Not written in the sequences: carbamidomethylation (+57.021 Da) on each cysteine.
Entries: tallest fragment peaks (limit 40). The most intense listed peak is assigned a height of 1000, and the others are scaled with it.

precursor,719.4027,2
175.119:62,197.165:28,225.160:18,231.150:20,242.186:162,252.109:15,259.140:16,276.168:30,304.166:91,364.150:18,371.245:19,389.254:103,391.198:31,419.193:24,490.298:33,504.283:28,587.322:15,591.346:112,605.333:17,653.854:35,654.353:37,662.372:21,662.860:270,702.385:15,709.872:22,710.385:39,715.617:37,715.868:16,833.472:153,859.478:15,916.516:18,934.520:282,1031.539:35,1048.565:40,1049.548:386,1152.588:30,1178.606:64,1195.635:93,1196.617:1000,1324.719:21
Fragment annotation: 175.12 is y1; 225.16 is b2-NH3; 242.19 is b2; 259.14 is y2-NH3; 276.17 is y2; 364.15 is internal FN[Deamidated]T; 371.25 is b3-H2O; 389.25 is b3; 391.20 is internal KFN[Deamidated]; 490.30 is y4; 504.28 is b4; 587.32 is b5-H2O; 591.35 is y5; 605.33 is b5; 653.85 is y11-H2O++; 654.35 is y11-H2O++ iso1; 662.86 is y11++; 702.39 is y6-H2O; 833.47 is y7; 916.52 is y8-H2O; 934.52 is y8; 1031.54 is b9-H2O; 1049.55 is b9; 1178.61 is y10-H2O; 1196.62 is y10; 1324.72 is y11
Proposed peptides:
1) IKFN[Deamidated]TLETTLTR - 99%
Mods: deamidation on N4
Elemental formula: C64H108N16O21
Precursor mass error: +2.3 ppm
Intensity explained: 86%
Order taken from the database: L6-E7

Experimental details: The biological source of the sample is Arabidopsis thaliana. Recorded for this sample: strain: Columbia-0; material: germinating seeds; genotype: wild type; extract: total protein, chloroform/methanol precipitation, tryptic digest. The protease used was trypsin. The measurements used Q Exactive HF as the mass spectrometer and HCD for fragmentation.